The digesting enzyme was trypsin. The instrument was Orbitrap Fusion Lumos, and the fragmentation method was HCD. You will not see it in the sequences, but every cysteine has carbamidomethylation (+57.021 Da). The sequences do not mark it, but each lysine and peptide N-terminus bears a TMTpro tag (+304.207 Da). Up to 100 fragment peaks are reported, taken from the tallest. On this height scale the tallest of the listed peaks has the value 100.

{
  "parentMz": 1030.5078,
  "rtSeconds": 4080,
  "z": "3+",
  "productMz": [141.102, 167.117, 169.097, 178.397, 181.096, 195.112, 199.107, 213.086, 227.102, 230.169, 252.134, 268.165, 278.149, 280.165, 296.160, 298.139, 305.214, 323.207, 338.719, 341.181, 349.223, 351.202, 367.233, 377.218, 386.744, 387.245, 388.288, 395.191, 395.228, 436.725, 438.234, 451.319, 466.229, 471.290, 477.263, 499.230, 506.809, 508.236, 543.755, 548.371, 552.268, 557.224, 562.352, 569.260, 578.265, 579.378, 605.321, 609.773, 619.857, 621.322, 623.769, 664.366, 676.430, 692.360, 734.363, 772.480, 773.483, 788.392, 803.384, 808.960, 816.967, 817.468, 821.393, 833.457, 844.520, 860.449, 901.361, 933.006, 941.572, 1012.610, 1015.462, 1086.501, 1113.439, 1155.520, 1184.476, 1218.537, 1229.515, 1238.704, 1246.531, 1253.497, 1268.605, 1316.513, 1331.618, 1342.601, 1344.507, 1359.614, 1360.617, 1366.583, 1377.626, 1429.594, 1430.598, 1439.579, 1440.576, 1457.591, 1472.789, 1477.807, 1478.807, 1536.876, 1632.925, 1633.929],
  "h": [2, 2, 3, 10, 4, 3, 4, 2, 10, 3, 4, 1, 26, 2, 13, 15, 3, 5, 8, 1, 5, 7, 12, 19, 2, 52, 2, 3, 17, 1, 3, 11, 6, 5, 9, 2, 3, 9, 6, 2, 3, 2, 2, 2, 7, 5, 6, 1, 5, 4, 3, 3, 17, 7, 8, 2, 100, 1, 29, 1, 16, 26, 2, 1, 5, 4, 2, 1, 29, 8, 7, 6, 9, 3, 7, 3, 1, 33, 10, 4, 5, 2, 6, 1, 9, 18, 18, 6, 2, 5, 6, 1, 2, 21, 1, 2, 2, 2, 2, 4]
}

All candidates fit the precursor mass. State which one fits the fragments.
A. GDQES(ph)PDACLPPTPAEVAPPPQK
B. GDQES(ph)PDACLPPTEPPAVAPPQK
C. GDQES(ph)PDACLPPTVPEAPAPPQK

C, sequence GDQES(ph)PDACLPPTVPEAPAPPQK. The number of matched b and y ions is 18 for A, 17 for B and 23 for C.

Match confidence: 0.99
Peaks accounted for: 451.32 = y1+, 579.38 = y2+, 676.43 = y3+, 338.72 = y3++, 773.48 = y4+, 387.25 = y4++, 844.52 = y5+, 941.57 = y6+, 471.29 = y6++, 1012.61 = y7+, 506.81 = y7++, 1238.70 = y9+, 619.86 = y9++, 1632.93 = y13+, 816.97 = y13++, 477.26 = b2+, 605.32 = b3+, 734.36 = b4+, 901.36 = b5+, 1113.44 = b7+, 1184.48 = b8+, 1344.51 = b9+, 1457.59 = b10+, 562.35 = y2-NH3+, 803.38 = b5-H3PO4+, 1015.46 = b7-H3PO4+, 1086.50 = b8-H3PO4+, 1246.53 = b9-H3PO4+, 1359.61 = b10-H3PO4+, 1439.58 = b10-H2O+, 1440.58 = b10-NH3+, 1316.51 = a9+, 1429.59 = a10+, 141.10 = internal AP-CO, 167.12 = internal PP-CO, 169.10 = internal AP, 181.10 = internal PT-H2O, 195.11 = internal PP, 199.11 = internal PT, 213.09 = internal PD, 227.10 = internal PE, 278.15 = internal PPT-H2O, 296.16 = internal PPT, 298.14 = internal PEA, 395.19 = internal PEAP, 395.23 = internal PPTV, 466.23 = internal PEAPA, 621.32 = internal PPTVPE, 305.21 = tag ion, 817.47 = y13++ 13C, 1360.62 = b10-H3PO4+ 13C, 1430.60 = a10+ 13C, 1633.93 = y13+ 13C